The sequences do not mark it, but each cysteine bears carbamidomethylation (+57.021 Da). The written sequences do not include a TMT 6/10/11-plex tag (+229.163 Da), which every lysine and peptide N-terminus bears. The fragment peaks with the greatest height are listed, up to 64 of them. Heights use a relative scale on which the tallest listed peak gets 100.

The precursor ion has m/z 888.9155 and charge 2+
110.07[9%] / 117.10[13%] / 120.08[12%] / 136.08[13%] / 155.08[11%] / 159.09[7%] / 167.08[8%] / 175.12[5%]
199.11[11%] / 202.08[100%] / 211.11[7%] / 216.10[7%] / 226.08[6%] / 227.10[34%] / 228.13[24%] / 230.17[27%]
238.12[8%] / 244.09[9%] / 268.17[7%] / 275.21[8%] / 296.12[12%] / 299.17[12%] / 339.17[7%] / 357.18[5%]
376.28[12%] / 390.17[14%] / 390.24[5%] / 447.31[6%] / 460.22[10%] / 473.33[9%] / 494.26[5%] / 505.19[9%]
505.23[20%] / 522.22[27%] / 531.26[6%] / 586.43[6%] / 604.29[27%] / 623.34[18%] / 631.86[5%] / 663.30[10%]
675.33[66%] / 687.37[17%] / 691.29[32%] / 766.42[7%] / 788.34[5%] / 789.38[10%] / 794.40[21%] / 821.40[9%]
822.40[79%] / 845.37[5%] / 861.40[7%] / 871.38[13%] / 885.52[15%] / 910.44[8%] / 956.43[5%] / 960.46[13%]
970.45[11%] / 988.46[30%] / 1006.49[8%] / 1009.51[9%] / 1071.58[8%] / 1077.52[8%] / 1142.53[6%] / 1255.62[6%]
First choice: DDACPTVPGLPEYN (0.99)
Mods: only the fixed ones
Elemental formula: C74[13C]4H118N17[15N]O27S
Precursor mass error: -4.2 ppm
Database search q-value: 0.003
Measured neutral mass: 1775.816 Da
Termini: one end was not made by the enzyme
Stretches of unproven order: D1-D2, T6-V7, P8-G9, P11-E12, Y13-N14
Identified fragments: 136.08 = immonium Y | 230.17 = intact tag | 296.12 = y2 | 460.22 = b2 | 505.19 = y4-NH3 | 522.22 = y4 | 531.26 = b3 | 663.30 = a4 | 691.29 = b4 | 788.34 = b5 | 789.38 = y7 | 871.38 = b6-H2O | 960.46 = a7 | 970.45 = b7-H2O | 988.46 = b7 | 1142.53 = b9 | 1255.62 = b10

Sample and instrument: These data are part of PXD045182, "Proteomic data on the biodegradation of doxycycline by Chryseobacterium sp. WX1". Sample organism: Chryseobacterium sp. P567. Experimental condition: strain: WX1; material: cells; time: 24 h; medium: doxycycline degradation medium. Digestion enzyme: trypsin. Spectra from Orbitrap Exploris 480, fragmentation method HCD.